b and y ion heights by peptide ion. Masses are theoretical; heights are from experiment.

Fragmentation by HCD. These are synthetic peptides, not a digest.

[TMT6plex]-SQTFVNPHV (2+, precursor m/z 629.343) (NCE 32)
255.145;360 y2
317.202;40 b1
352.198;710 y3
445.261;60 b2
466.241;50 y4
546.308;170 b3
565.309;20 y5
570.804;270 b8^2
693.377;460 b4
792.445;430 b5
906.488;1000 b6
1003.541;10 b7

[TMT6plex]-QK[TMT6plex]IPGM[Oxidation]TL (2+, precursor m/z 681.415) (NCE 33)
132.102;15 y1
233.150;118 y2
380.185;44 y3
463.315;88 b4^2
491.826;426 b5^2
534.259;765 y5
565.344;765 b6^2
615.868;559 b7^2
647.343;44 y6
715.487;485 b2
828.571;1000 b3
982.645;59 b5
1004.601;73 y7

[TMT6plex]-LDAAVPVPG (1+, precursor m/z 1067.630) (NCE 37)
173.092;130 y2
272.160;20 y3
343.254;80 b1
369.213;10 y4
458.281;400 b2
529.318;540 b3
600.355;1000 b4
699.424;310 b5
796.477;40 b6
895.545;20 b7

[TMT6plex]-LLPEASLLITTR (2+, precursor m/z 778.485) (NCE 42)
175.119;260 y1
276.167;60 y2
343.254;1000 b1
377.214;50 y3
456.338;440 b2
490.298;50 y4
603.382;40 y5
682.434;100 b4
716.466;40 y6
753.471;70 b5
803.499;60 y7
840.503;170 b6
874.536;150 y8
953.587;120 b7
1003.578;60 y9
1066.671;60 b8
1100.631;420 y10
1213.715;110 y11
1381.850;20 b11

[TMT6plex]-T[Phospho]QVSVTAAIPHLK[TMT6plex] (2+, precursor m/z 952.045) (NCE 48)
376.276;1000 y1
411.184;150 b1
489.360;670 y2
539.243;60 b2
540.342;190 y8^2
626.419;350 y3
638.311;70 b3
723.471;610 y4

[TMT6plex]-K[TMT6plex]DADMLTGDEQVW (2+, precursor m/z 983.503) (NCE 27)
205.097;40 y1
304.166;40 y2
432.224;10 y3
566.825;50 b6^2
587.428;20 b1
617.349;50 b7^2
645.860;20 b8^2
702.455;60 b2
703.374;320 b9^2
767.895;230 b10^2
831.924;1000 b11^2
834.363;10 y7
881.458;770 b12^2
888.519;70 b4
1019.560;20 b5
1132.644;50 b6
1233.691;20 b7
1405.740;20 b9
1534.782;20 b10

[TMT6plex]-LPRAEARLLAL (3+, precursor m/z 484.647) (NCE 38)
132.102;790 y1
203.139;605 y2
298.708;579 b3^2
334.226;79 b4^2
343.254;1000 b1
398.748;421 b5^2
434.266;184 b6^2
512.317;105 b7^2
555.343;579 y10^2
568.859;53 b8^2
585.408;53 y5
625.401;79 b9^2
656.445;474 y6
660.919;26 b10^2
785.488;184 y7
856.525;342 y8
867.525;26 b6

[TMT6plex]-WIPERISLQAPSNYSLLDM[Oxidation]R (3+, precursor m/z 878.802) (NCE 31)
175.119;111 y1
322.154;667 y2
416.250;167 b1
529.334;222 b2
676.898;167 b9^2
712.417;222 b10^2
755.429;56 b4
861.480;111 b13^2
943.012;56 b14^2
986.528;111 b15^2
1043.070;111 b16^2
1053.536;111 y18^2
1099.612;56 b17^2
1110.078;56 y19^2
1157.126;1000 b18^2
1211.573;111 y10
1423.826;56 b10

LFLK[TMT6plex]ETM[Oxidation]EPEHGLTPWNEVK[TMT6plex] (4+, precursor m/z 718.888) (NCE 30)
238.176;10 y2^2
261.160;70 b2
359.718;10 y4^2
366.254;20 b4^2
374.244;20 b3
376.276;570 y1
475.344;410 y2
481.300;10 b6^2
501.285;70 y6^2
553.287;20 b12^3
554.817;10 b7^2
604.387;220 y3
619.339;30 b8^2
624.664;20 b14^3
657.015;30 b15^3
705.391;80 y10^2
718.430;1000 y4
731.502;20 b4
732.386;10 b10^2
757.056;30 b17^3
800.070;40 b18^3
800.916;50 b11^2
818.438;30 y12^2
829.427;70 b12^2
833.770;10 y17^3
860.544;30 b5
871.465;30 y18^3
885.969;120 b13^2
904.509;80 y5
936.492;290 b14^2
956.477;10 y14^2
961.592;20 b6
985.019;10 b15^2
1001.562;50 y6
1007.001;20 y15^2
1078.058;80 b16^2
1135.080;40 b17^2
1199.601;30 b18^2
1237.670;40 b8
1463.765;10 b10

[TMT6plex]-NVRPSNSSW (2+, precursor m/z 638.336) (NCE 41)
205.097;795 y1
292.129;436 y2
344.213;974 b1
348.721;51 b4^2
392.237;51 b5^2
443.282;923 b2
449.259;179 b6^2
492.775;179 b7^2
536.291;410 b8^2
599.383;179 b3
677.289;461 y6
783.467;77 b5
833.390;154 y7
897.510;128 b6
932.458;1000 y8
984.542;51 b7
1071.574;51 b8

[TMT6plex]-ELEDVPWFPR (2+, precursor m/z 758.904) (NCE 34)
175.119;91 y1
272.172;227 y2
359.213;409 b1
419.240;45 y3
472.297;136 b2
601.339;136 b3
702.372;227 y5
716.366;1000 b4
801.441;727 y6
815.435;364 b5
916.468;45 y7
1098.567;45 b7
1158.594;91 y9

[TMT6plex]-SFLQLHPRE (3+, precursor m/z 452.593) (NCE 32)
269.640;120 y4^2
304.162;50 y2
317.202;120 b1
326.182;20 y5^2
401.214;1000 y3
464.271;820 b2
478.282;20 b6^2
538.273;540 y4
577.355;680 b3
651.357;370 y5
705.413;660 b4
779.416;120 y6
818.497;210 b5
892.500;10 y7

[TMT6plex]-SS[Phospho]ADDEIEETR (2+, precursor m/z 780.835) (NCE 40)
175.119;710 y1
276.167;1000 y2
317.202;300 b1
405.209;260 y3
534.252;100 y4
647.336;230 y5
670.265;40 b4
776.378;420 y6
785.292;90 b5
891.405;390 y7
914.334;100 b6
1006.432;70 y8
1077.469;130 y9